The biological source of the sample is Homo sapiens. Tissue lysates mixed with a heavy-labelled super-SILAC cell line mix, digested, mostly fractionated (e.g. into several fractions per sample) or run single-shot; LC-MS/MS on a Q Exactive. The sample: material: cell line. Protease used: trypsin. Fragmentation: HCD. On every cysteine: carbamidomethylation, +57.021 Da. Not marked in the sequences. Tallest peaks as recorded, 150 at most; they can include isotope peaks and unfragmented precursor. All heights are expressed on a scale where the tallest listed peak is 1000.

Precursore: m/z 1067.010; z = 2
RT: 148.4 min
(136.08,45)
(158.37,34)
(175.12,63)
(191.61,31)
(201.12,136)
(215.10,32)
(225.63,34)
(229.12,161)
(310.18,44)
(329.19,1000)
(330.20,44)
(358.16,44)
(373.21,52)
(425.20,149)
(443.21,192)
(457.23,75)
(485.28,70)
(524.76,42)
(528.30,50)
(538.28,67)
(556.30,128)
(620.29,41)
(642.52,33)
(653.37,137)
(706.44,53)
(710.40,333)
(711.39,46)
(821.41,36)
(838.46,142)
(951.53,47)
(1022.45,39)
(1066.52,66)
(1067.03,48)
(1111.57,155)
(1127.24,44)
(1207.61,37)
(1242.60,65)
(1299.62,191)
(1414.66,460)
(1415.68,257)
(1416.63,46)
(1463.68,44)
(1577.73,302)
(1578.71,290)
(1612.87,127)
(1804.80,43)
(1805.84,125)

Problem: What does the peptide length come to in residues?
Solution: The peptide is 20 residues long.

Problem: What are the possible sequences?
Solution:
1. EVVDLYN[+0.9840]GMCLQGPAGVPGR 99%

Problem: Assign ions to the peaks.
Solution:
m/z 329.19: y3
m/z 1414.66: y14
m/z 710.40: y8
m/z 1577.73: y15
m/z 443.21: b4
m/z 1299.62: y13
m/z 229.12: b2
m/z 1111.57: y11
m/z 425.20: b4-H2O
m/z 838.46: y9
m/z 653.37: y7
m/z 201.12: a2
m/z 556.30: b5
m/z 1805.84: y17
m/z 485.28: y5
m/z 538.28: b5-H2O
m/z 1242.60: y12
m/z 175.12: y1
m/z 528.30: a5
m/z 951.53: y10
m/z 711.39: y8 isotope
m/z 136.08: imm(Y)
m/z 310.18: b3-H2O
m/z 330.20: y3 isotope
m/z 1804.80: b17
m/z 1022.45: b9
m/z 215.10: int VD

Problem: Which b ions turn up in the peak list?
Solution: b2, b4, b5, b9 and b17.

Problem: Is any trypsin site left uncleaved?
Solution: Count: 0.

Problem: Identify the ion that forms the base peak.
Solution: The peak at m/z 329.19 comes from y3, that is, the last 3 residues (PGR), charge 1+.